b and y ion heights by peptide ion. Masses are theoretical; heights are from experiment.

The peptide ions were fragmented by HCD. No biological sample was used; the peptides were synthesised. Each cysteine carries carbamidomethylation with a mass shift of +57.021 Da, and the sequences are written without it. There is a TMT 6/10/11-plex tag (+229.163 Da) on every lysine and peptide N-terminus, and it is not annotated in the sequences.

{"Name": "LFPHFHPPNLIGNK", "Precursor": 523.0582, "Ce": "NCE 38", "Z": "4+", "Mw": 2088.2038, "mz": [343.2543,362.7208,376.2757,436.2550,439.5749,477.2696,490.3227,504.7845,541.3320,547.3401,553.3109,587.3754,658.8587,660.4242,715.4008,724.4344,871.5027,1008.5617], "intensity": [4,7,17,4,21,3,30,25,2,100,8,1,53,7,18,6,10,17], "annotation": ["b1+","b4++","y1+","b5++","b9+++","b10+++","b2+","b6++","y8++","y3+","b7++","b3+","b9++","y4+","b10++","b4+","b5+","b6+"]}

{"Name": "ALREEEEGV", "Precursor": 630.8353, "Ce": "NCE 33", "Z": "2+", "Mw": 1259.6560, "mz": [118.0863,175.1077,301.2073,304.1503,350.2212,414.2914,414.7425,479.2638,543.7851,570.3925,572.2958,691.2781,699.4351,828.4777,847.3792,957.5203,960.4633,1086.5629,1143.5844], "intensity": [13,31,11,4,12,8,35,50,100,3,45,2,2,2,3,3,6,9,3], "annotation": ["y1+","y2+","b1+","y3+","b4++","b2+","b5++","b6++","b7++","b3+","b8++","y6+","b4+","b5+","y7+","b6+","y8+","b7+","b8+"]}

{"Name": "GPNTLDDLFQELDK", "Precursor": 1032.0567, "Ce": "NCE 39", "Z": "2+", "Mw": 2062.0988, "mz": [287.1917,376.2757,384.2444,491.3027,498.2874,599.3350,604.3867,712.4191,733.4293,827.4460,861.4879,942.4730,1008.5563,1055.5570,1121.6404,1202.6255,1236.6674,1330.6841,1351.6943,1459.7267,1464.7783,1687.8376], "intensity": [29,100,2,18,15,15,16,7,8,22,6,33,7,9,8,5,6,4,3,3,1,2], "annotation": ["b1+","y1+","b2+","y2+","b3+","b4+","y3+","b5+","y4+","b6+","y5+","b7+","y6+","b8+","y7+","b9+","y8+","b10+","y9+","b11+","y10+","b13+"]}

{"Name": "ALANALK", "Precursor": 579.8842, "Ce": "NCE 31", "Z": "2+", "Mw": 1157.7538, "mz": [301.2073,376.2757,414.2914,485.3285,489.3598,560.3969,599.3714,670.4086,674.4398,745.4769,783.4926,858.5610], "intensity": [89,100,86,52,39,36,34,52,69,84,48,81], "annotation": ["b1+","y1+","b2+","b3+","y2+","y3+","b4+","b5+","y4+","y5+","b6+","y6+"]}